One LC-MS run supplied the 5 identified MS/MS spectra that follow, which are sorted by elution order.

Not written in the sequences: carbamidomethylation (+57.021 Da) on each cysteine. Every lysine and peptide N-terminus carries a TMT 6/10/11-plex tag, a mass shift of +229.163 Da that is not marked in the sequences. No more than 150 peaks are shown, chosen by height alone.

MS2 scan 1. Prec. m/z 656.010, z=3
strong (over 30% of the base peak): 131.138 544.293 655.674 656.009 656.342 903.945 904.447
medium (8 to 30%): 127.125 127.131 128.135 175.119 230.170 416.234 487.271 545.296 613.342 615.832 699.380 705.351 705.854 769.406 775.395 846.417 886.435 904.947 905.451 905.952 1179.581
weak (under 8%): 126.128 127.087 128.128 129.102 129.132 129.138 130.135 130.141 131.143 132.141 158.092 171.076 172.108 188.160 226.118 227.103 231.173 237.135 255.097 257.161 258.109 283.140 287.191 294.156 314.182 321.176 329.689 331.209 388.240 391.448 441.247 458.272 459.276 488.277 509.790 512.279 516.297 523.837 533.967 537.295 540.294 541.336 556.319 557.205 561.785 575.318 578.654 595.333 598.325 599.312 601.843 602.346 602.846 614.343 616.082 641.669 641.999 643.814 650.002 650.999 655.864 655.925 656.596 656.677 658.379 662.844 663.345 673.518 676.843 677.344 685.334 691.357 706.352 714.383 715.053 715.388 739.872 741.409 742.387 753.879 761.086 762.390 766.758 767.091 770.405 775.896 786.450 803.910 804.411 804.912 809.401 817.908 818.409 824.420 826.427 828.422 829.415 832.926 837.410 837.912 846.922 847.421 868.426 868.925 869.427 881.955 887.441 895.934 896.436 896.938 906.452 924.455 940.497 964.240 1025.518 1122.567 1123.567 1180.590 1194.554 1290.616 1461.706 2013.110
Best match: GEAGPQGPRGSEGPQGVR as its M+1 isotope
Assignment confidence: 99%
Other possibilities: nothing close
Fragment annotation:
175.119	y1 +R
331.209	y3 +GV
556.319	y5 +PQ
613.342	y6 +G
742.387	y7 +E
829.415	y8 +S
886.435	y9 +G
662.844	y13^2
739.872	y15^2 +GP
775.395	y16^2 +A
287.191	b1 +G
416.234	b2 +E
487.271	b3 +A
544.293	b4 +G
769.406	b6 +PQ
826.427	b7 +G
540.294	b9^2 +PR
676.843	b12^2 +GSE
705.351	b13^2 +G
753.879	b14^2 +P
817.908	b15^2 +Q
846.417	b16^2 +G
158.092	y1-NH3
257.161	y2-NH3
314.182	y3-NH3
868.426	y9-H2O
1025.518	y10-NH3
1122.567	y11-NH3
561.785	y11-NH3^2
1179.581	y12-NH3
1461.706	y15-NH3
809.401	b7-NH3
837.410	b16-H2O^2
837.912	b16-NH3^2
388.240	a2
516.297	a4
741.409	a6
650.002	parent-NH3^3
655.674	parent^3
226.118	int. PQ
258.109	int. EAG
283.140	int. GPQ
230.170	whole tag
126.128	reporter
127.125	reporter
127.131	reporter
128.128	reporter
128.135	reporter
129.132	reporter
129.138	reporter
130.135	reporter
130.141	reporter
131.138	reporter
131.143	reporter
132.141	reporter iso1
231.173	whole tag iso1
488.277	b3 iso1
545.296	b4 iso1
614.343	y6 iso1
656.009	parent^3 iso1
656.342	parent^3 iso2
656.677	parent^3 iso3
663.345	y13^2 iso1
677.344	b12^2 iso1
705.854	b13^2 iso1
706.352	b13^2 iso2
770.405	b6 iso1
775.896	y16^2 iso1
818.409	b15^2 iso1
846.922	b16^2 iso1
847.421	b16^2 iso2
869.427	y9-H2O iso1
887.441	y9 iso1
1123.567	y11-NH3 iso1
1180.590	y12-NH3 iso1

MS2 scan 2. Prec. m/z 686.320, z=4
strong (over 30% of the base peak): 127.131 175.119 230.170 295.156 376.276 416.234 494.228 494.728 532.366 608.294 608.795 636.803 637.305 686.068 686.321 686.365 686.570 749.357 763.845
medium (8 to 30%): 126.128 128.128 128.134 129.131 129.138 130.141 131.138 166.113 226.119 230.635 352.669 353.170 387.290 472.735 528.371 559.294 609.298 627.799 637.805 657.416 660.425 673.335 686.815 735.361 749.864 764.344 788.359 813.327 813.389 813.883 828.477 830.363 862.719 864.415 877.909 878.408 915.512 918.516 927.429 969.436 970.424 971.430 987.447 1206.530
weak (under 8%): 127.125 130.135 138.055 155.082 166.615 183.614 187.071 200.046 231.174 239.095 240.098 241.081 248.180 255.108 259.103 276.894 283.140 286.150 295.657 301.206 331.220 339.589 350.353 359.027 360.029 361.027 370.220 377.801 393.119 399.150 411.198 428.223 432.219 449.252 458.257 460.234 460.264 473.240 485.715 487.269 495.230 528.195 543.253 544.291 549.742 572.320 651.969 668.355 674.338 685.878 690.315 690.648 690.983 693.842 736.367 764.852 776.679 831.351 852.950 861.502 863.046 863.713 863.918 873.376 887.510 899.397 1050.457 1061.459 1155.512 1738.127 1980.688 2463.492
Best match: ADAGEDRVGDGPQQEPGEDEERR as its M+1 isotope
Assignment confidence: 99%
Other possibilities: nothing close
Fragment annotation:
175.119	y1 +R
331.220	y2 +R
166.113	y2^2
460.264	y3 +E
230.635	y3^2
295.156	y4^2 +E
352.669	y5^2 +D
987.447	y8 +PGE
494.228	y8^2
763.845	y13^2
899.397	y16^2 +VGD
651.969	y17^3 +R
690.315	y18^3 +D
301.206	b1 +A
416.234	b2 +D
487.269	b3 +A
544.291	b4 +G
673.335	b5 +E
788.359	b6 +D
472.735	b7^2 +R
608.294	b10^2 +VGD
636.803	b11^2 +G
749.357	b13^2 +PQ
813.389	b14^2 +Q
877.909	b15^2 +E
286.150	y4-H2O^2
873.376	y7-NH3
969.436	y8-H2O
970.424	y8-NH3
485.715	y8-NH3^2
549.742	y9-H2O^2
927.429	b7-NH3
627.799	b11-H2O^2
686.068	parent^4
155.082	int. GP
187.071	int. DA
226.119	int. PQ
283.140	int. GPQ
399.150	int. PGED
411.198	int. GPQQ
428.223	int. DRVG
528.195	int. PGEDE
230.170	whole tag
126.128	reporter
127.125	reporter
127.131	reporter
128.128	reporter
128.134	reporter
129.131	reporter
129.138	reporter
130.135	reporter
130.141	reporter
131.138	reporter
166.615	y2^2 iso1
231.174	whole tag iso1
295.657	y4^2 iso1
353.170	y5^2 iso1
473.240	b7^2 iso1
494.728	y8^2 iso1
495.230	y8^2 iso2
608.795	b10^2 iso1
609.298	b10^2 iso2
637.305	b11^2 iso1
637.805	b11^2 iso2
674.338	b5 iso1
686.321	parent^4 iso1
686.570	parent^4 iso2
686.815	parent^4 iso3
690.648	y18^3 iso1
690.983	y18^3 iso2
749.864	b13^2 iso1
764.344	y13^2 iso1
764.852	y13^2 iso2
878.408	b15^2 iso1
971.430	y8-NH3 iso1

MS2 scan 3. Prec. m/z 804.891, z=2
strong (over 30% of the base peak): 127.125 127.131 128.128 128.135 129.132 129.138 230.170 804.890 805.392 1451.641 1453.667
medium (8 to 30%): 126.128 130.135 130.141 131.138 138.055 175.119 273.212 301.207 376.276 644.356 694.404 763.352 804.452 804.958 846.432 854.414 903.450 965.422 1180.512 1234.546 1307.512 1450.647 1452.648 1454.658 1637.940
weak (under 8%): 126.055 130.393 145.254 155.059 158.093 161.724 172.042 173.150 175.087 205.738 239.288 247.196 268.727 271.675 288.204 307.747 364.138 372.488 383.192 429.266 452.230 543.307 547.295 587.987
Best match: AQNTW[Oxidation]GCGNSLR
Assignment confidence: 90%
Other possibilities: nothing close
Fragment annotation:
175.119	y1 +R
288.204	y2 +L
763.352	y7
965.422	y8 +W[Oxidation]
1180.512	y10 +NT
301.207	b1 +A
429.266	b2 +Q
543.307	b3 +N
644.356	b4 +T
846.432	b5 +W[Oxidation]
903.450	b6 +G
1234.546	b9 +CGN
158.093	y1-NH3
273.212	a1
804.890	parent^2
230.170	whole tag
126.128	reporter
127.125	reporter
127.131	reporter
128.128	reporter
128.135	reporter
129.132	reporter
129.138	reporter
130.135	reporter
130.141	reporter
131.138	reporter
805.392	parent^2 iso1

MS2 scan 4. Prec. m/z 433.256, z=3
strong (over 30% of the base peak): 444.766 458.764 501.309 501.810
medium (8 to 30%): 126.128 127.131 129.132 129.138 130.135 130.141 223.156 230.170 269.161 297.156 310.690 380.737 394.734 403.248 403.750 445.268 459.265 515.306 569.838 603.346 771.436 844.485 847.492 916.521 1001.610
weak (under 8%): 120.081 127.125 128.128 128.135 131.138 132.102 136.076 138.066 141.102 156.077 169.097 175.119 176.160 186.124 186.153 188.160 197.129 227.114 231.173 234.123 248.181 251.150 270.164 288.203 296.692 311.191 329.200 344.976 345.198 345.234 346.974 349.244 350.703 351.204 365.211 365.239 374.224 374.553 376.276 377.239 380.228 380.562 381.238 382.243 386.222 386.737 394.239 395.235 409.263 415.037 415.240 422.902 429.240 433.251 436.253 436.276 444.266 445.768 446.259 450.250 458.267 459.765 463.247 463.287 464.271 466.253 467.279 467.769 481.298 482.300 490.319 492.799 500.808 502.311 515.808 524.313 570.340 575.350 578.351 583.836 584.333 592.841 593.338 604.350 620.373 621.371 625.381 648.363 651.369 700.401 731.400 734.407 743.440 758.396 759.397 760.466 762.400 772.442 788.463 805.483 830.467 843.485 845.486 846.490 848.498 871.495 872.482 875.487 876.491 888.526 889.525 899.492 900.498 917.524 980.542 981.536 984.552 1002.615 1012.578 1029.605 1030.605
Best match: FSRPAQLHI
Assignment confidence: 99%
Other possibilities: nothing close
Fragment annotation:
132.102	y1 +I
269.161	y2 +H
377.239	b1 +F
464.271	b2 +S
620.373	b3 +R
310.690	b3^2
788.463	b5 +PA
394.734	b5^2
916.521	b6 +Q
458.764	b6^2
1029.605	b7 +L
515.306	b7^2
583.836	b8^2 +H
251.150	y2-H2O
446.259	b2-H2O
603.346	b3-NH3
700.401	b4-NH3
350.703	b4-NH3^2
771.436	b5-NH3
386.222	b5-NH3^2
899.492	b6-NH3
450.250	b6-NH3^2
1012.578	b7-NH3
349.244	a1
436.276	a2
760.466	a5
888.526	a6
1001.610	a7
297.156	int. PAQ
120.081	Imm-F
230.170	whole tag
126.128	reporter
127.125	reporter
127.131	reporter
128.128	reporter
128.135	reporter
129.132	reporter
129.138	reporter
130.135	reporter
130.141	reporter
131.138	reporter
231.173	whole tag iso1
270.164	y2 iso1
311.191	b3^2 iso1
351.204	b4-NH3^2 iso1
395.235	b5^2 iso1
459.265	b6^2 iso1
459.765	b6^2 iso2
515.808	b7^2 iso1
584.333	b8^2 iso1
604.350	b3-NH3 iso1
621.371	b3 iso1
772.442	b5-NH3 iso1
889.525	a6 iso1
900.498	b6-NH3 iso1
917.524	b6 iso1
1002.615	a7 iso1
1030.605	b7 iso1

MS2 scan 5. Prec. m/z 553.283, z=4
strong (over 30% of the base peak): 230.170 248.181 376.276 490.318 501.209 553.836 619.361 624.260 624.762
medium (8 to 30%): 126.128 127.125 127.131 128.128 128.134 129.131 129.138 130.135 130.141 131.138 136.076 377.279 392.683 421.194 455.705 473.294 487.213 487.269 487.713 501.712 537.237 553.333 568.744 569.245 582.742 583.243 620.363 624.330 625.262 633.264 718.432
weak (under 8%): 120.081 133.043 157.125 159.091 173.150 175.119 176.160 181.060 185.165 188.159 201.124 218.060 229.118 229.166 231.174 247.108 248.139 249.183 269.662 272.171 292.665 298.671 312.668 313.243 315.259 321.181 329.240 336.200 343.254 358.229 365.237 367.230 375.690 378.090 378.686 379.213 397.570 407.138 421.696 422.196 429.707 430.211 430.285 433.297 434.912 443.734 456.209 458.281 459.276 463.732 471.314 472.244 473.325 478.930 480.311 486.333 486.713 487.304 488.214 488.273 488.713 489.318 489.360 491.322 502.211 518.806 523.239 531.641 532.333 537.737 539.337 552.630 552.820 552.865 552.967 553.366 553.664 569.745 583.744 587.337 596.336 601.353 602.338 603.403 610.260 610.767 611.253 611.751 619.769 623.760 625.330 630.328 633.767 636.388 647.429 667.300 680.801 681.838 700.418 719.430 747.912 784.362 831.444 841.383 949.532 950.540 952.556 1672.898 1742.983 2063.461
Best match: QEHCGCYTLLVENK as its M+1 isotope
Assignment confidence: 99%
Other possibilities: nothing close
Fragment annotation:
376.276	y1 +K
490.318	y2 +N
619.361	y3 +E
718.432	y4 +V
463.732	y13^4
358.229	b1 +Q
487.269	b2 +E
624.330	b3 +H
312.668	b3^2
784.362	b4 +C
392.683	b4^2
841.383	b5 +G
421.194	b5^2
501.209	b6^2 +C
582.742	b7^2 +Y
633.264	b8^2 +T
473.294	y2-NH3
601.353	y3-H2O
602.338	y3-NH3
700.418	y4-H2O
624.260	b8-H2O^2
680.801	b9-H2O^2
459.276	a2
596.336	a3
201.124	int. VE-CO
218.060	int. CG
229.118	int. VE
378.090	int. CGC
133.043	Imm-C(cam)
136.076	Imm-Y
230.170	whole tag
126.128	reporter
127.125	reporter
127.131	reporter
128.128	reporter
128.134	reporter
129.131	reporter
129.138	reporter
130.135	reporter
130.141	reporter
131.138	reporter
231.174	whole tag iso1
377.279	y1 iso1
421.696	b5^2 iso1
422.196	b5^2 iso2
491.322	y2 iso1
501.712	b6^2 iso1
502.211	b6^2 iso2
583.243	b7^2 iso1
583.744	b7^2 iso2
620.363	y3 iso1
624.762	b8-H2O^2 iso1
625.262	b8-H2O^2 iso2
625.330	b3 iso1
633.767	b8^2 iso1
719.430	y4 iso1

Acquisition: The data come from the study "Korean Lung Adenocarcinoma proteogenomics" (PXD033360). Source species: Homo sapiens. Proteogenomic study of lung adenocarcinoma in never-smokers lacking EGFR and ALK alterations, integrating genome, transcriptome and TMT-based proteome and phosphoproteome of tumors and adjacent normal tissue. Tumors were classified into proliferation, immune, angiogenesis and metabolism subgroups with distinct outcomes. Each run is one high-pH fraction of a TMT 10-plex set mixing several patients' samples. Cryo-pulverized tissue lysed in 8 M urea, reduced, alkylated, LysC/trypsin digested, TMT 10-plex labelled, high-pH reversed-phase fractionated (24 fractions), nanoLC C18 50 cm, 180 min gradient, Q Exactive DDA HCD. Conditions of this sample: material: lung tissue; clinical group: never-smoker lung adenocarcinoma without EGFR or ALK alteration; extract: tryptic peptides, high-pH reversed-phase fraction, global proteome; fraction: 10. The proteins had been digested by trypsin. Acquisition: HCD on Q Exactive.